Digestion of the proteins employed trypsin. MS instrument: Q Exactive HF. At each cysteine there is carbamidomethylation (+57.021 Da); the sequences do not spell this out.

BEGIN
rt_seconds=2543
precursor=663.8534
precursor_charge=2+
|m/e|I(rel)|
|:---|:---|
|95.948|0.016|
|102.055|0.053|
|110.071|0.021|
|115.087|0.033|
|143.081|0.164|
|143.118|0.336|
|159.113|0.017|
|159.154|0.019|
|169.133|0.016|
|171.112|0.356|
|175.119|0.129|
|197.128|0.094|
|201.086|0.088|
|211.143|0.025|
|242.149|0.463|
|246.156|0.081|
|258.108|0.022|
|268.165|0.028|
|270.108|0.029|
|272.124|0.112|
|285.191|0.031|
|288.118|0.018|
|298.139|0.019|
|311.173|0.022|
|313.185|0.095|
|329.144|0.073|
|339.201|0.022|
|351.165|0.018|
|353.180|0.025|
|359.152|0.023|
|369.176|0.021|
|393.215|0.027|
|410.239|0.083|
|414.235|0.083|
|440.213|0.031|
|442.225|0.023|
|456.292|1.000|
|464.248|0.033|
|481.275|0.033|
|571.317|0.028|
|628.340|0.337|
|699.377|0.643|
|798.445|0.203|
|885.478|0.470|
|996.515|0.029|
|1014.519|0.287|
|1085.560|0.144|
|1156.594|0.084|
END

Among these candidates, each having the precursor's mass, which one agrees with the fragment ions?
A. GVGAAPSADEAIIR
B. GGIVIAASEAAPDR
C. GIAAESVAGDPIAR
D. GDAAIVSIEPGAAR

C = GIAAESVAGDPIAR.

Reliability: very high
What each peak is:
  102.055 Imm-E
  115.087 internal AA-CO
  143.081 internal AA
  143.118 a2
  171.112 b2
  175.119 y1
  201.086 internal AE
  211.143 internal PI
  242.149 b3
  246.156 y2
  270.108 internal GDP
  272.124 internal AAE
  285.191 a4
  288.118 internal AES
  313.185 b4
  414.235 a5
  442.225 b5
  456.292 y4
  571.317 y5
  798.445 y8
  885.478 y9
  996.515 y10-H2O
  1014.519 y10
  1085.560 y11
  1156.594 y12